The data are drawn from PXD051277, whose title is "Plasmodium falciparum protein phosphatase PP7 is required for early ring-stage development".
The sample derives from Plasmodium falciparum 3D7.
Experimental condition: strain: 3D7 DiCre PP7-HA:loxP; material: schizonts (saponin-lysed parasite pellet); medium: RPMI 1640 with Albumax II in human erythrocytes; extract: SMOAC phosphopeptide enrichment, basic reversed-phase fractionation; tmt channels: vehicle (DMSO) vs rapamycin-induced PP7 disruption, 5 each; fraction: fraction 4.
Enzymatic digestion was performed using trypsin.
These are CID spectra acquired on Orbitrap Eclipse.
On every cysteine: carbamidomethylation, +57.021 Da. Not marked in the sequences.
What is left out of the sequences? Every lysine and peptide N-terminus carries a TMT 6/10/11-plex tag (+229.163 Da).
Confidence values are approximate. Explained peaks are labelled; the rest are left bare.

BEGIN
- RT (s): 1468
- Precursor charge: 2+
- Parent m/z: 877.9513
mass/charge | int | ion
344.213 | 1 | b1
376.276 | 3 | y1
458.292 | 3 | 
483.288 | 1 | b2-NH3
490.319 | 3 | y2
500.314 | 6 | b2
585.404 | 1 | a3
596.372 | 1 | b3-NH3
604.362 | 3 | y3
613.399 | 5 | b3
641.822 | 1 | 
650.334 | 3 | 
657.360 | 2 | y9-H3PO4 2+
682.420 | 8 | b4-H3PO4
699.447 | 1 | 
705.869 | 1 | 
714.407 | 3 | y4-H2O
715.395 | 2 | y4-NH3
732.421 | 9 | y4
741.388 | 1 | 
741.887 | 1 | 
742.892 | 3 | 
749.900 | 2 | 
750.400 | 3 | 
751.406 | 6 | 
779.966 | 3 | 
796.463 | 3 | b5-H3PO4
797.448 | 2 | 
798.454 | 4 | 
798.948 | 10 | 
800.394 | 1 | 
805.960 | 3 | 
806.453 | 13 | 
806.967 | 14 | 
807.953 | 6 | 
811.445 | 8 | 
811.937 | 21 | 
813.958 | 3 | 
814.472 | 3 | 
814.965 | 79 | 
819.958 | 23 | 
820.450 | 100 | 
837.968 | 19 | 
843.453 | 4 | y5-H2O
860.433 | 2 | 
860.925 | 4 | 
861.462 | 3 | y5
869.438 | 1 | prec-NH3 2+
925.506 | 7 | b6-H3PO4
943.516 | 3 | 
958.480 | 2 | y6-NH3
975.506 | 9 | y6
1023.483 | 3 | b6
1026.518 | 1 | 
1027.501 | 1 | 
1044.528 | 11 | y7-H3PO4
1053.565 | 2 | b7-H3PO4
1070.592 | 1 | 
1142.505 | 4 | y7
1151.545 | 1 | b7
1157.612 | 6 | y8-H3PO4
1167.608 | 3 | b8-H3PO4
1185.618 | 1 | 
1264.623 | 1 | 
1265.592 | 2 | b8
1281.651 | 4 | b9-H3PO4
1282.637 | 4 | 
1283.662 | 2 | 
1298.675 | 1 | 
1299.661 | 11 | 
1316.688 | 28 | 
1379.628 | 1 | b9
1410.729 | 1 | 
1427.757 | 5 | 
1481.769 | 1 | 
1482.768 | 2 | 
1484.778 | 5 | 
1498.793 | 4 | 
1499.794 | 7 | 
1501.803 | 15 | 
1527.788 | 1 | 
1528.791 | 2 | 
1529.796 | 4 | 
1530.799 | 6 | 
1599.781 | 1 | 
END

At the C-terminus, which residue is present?
Lysine, symbol K.

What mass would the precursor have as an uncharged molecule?
By the relation M = (m/z − 1.00728) × 2, M is 1753.888 Da.

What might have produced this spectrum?
  NRIS[Phospho]NEQNNK (99%)

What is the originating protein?
Uncharacterized protein (PF3D7_0307700, O97255), residues 896 to 905.